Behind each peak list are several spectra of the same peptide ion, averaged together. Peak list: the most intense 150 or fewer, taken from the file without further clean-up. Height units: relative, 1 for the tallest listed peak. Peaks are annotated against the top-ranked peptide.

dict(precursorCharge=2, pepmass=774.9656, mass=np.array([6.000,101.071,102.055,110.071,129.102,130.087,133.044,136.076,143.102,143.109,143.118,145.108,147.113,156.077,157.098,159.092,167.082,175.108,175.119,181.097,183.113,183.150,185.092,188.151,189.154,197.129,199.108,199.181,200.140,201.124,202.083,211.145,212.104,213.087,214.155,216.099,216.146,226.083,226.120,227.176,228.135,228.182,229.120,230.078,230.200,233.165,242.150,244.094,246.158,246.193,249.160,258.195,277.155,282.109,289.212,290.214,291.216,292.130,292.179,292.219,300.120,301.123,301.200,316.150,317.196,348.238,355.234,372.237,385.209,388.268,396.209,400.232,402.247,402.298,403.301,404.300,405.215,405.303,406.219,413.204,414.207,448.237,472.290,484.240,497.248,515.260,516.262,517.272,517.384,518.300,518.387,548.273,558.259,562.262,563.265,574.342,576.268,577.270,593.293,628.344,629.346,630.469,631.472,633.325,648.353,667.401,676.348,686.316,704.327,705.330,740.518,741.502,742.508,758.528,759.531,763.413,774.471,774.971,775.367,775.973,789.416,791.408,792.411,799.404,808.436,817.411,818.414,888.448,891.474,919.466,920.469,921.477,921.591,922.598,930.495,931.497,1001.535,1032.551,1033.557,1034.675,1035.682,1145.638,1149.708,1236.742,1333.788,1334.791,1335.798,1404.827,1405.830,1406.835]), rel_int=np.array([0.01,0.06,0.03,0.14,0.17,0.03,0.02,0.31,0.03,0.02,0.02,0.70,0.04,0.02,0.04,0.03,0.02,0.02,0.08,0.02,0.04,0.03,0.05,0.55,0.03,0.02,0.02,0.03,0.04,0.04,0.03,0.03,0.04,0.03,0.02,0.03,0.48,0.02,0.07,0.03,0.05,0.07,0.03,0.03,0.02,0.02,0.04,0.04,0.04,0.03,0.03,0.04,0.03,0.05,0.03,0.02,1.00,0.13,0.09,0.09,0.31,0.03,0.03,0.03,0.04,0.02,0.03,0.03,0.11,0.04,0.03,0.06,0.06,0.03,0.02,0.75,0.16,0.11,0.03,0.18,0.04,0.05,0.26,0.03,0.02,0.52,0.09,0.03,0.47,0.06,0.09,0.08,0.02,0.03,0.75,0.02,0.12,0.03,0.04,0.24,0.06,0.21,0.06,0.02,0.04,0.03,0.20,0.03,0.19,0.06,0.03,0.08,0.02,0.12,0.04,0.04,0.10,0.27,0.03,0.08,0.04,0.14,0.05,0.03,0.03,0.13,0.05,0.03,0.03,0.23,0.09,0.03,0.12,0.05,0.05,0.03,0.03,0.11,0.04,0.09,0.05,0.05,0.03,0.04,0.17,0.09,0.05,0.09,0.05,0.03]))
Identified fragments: 291.216 y1 +K(itraq4) | 404.300 y2 +L | 517.384 y3 +I | 630.469 y4 +I | 758.528 y5 +Q | 921.591 y6 +Y | 1034.675 y7 +L | 1149.708 y8 +D | 1236.742 y9 +S | 1333.788 y10 +P | 667.401 y10 2+ | 216.146 b1 +(itraq4)-A | 400.232 b3 +PS | 515.260 b4 +D | 628.344 b5 +L | 791.408 b6 +Y | 919.466 b7 +Q | 1032.551 b8 +I | 1145.638 b9 +I | 741.502 y5-NH3 | 497.248 b4-H2O | 188.151 a1 | 372.237 a3 | 763.413 a6 | 891.474 a7 | 774.971 p 2+ | 157.098 internal-PS-CO | 167.082 internal-PS-H2O | 185.092 internal-PS | 199.181 internal-II-CO | 201.124 internal-DL-CO | 214.155 internal-QI-CO | 227.176 internal-II | 229.120 internal-DL | 242.150 internal-QI | 249.160 internal-LY-CO | 277.155 internal-LY | 282.109 internal-PSD-H2O | 292.130 internal-YQ | 300.120 internal-PSD | 316.150 internal-SDL | 355.234 internal-QII | 405.215 internal-LYQ | 413.204 internal-PSDL | 518.300 internal-LYQI | 576.268 internal-PSDLY | 704.327 internal-PSDLYQ | 101.071 immonium Q | 136.076 immonium Y | 145.108 intact tag | 189.154 a1 iso1 | 292.219 y1 iso1 | 301.123 internal-PSD iso1 | 405.303 y2 iso1 | 406.219 internal-LYQ iso1 | 414.207 internal-PSDL iso1 | 516.262 b4 iso1 | 517.272 b4 iso2 | 518.387 y3 iso1 | 577.270 internal-PSDLY iso1 | 629.346 b5 iso1 | 631.472 y4 iso1 | 705.330 internal-PSDLYQ iso1 | 742.508 y5-NH3 iso1 | 759.531 y5 iso1 | 792.411 b6 iso1 | 920.469 b7 iso1 | 921.477 b7 iso2 | 922.598 y6 iso1 | 1033.557 b8 iso1 | 1035.682 y7 iso1 | 1334.791 y10 iso1 | 1335.798 y10 iso2
Sequence: (itraq4)-APSDLYQIILK(itraq4)
Probability: 0.99
Intensity explained: 69%
Bonds covered: 10 of 10
Order taken from the database: none

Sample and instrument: Sample origin: Plasmodium falciparum. The spectra were recorded with HCD fragmentation.